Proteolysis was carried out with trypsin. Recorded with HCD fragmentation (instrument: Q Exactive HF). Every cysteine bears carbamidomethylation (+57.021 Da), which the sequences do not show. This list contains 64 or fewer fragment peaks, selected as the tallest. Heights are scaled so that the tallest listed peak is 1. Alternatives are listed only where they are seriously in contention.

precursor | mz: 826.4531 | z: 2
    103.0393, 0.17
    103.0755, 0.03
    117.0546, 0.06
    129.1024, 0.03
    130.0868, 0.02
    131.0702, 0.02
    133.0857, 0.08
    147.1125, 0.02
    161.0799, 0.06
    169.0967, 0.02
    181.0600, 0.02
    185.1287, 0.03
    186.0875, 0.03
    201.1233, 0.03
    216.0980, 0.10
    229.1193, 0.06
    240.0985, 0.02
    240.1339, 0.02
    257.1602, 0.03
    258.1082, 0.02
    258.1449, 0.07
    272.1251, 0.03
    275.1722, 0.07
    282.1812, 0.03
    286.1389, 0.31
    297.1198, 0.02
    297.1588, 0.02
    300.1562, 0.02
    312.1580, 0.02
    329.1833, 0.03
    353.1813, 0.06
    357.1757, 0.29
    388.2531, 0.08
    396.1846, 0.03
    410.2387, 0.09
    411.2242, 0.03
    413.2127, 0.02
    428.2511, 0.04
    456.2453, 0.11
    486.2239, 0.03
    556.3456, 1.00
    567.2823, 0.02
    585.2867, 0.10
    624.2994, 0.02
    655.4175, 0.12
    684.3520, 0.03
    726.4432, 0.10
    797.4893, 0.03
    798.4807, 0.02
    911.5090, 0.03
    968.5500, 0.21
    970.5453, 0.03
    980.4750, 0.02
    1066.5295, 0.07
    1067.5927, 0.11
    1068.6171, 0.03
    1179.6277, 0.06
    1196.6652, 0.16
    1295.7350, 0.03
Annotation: y1-H2O (129.1024) | y1-NH3 (130.0868) | y1 (147.1125) | int(PA) (169.0967) | int(LA) (185.1287) | int(NA) (186.0875) | int(DL-CO) (201.1233) | int(DL) (229.1193) | y2-H2O (257.1602) | a3 (258.1449) | y2 (275.1722) | int(PAL) (282.1812) | b3 (286.1389) | int(DLA) (300.1562) | a4 (329.1833) | b4 (357.1757) | y3 (388.2531) | int(PALQ) (410.2387) | a5 (428.2511) | b5 (456.2453) | y5 (556.3456) | b6-H2O (567.2823) | b6 (585.2867) | y6 (655.4175) | b7 (684.3520) | y7 (726.4432) | y8 (797.4893) | y10 (968.5500) | b11-NH3 (980.4750) | y12-NH3 (1179.6277) | y12 (1196.6652) | y13 (1295.7350)
Peptide call: GDLAVEVGNAAVPALQK
Confidence in the match: 0.99
PTMs: none | Elemental formula: C72H122N20O24 | Precursor error: -1.5 ppm | Bond coverage: 12 of 16 | Neutral mass: 1650.892 Da